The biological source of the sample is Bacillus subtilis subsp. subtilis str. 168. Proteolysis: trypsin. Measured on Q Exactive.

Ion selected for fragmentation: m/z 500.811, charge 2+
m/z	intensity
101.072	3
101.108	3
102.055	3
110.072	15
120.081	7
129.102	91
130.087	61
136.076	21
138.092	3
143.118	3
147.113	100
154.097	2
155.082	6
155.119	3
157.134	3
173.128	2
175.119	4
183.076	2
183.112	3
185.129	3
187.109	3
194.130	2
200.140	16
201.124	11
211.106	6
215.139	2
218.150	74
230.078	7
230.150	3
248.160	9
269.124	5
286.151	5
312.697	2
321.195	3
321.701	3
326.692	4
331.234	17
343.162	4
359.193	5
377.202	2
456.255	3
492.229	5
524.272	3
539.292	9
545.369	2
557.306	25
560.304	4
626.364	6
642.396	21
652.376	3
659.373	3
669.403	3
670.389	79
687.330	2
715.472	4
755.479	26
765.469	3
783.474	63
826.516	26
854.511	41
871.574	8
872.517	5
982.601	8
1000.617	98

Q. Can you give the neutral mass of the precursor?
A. Applying (m/z − 1.00728) × 2 yields 999.607 Da.

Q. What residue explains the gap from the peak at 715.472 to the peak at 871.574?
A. Subtraction gives 156.102, which matches the residue mass of arginine (R) (156.101).

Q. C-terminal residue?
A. Lysine [K].

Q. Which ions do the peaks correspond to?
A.
101.108  imm. K
102.055  a(1)
129.102  y(1)-18
130.087  y(1)-17
147.113  y(1)
157.134  int. LA-28
185.129  int. LA
200.140  y(2)-18
201.124  y(2)-17
215.139  int. IT
218.150  y(2)
269.124  b(2)-17
286.151  b(2)
326.692  b(6)-18^2
331.234  y(3)
456.255  b(4)
539.292  b(5)-18
545.369  y(5)
557.306  b(5)
642.396  a(6)
652.376  b(6)-18
670.389  b(6)
715.472  y(7)
755.479  a(7)
765.469  b(7)-18
783.474  b(7)
826.516  a(8)
854.511  b(8)
871.574  y(8)
1000.617  prec

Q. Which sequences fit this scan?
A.
1) ERGITILAK (confidence 0.99)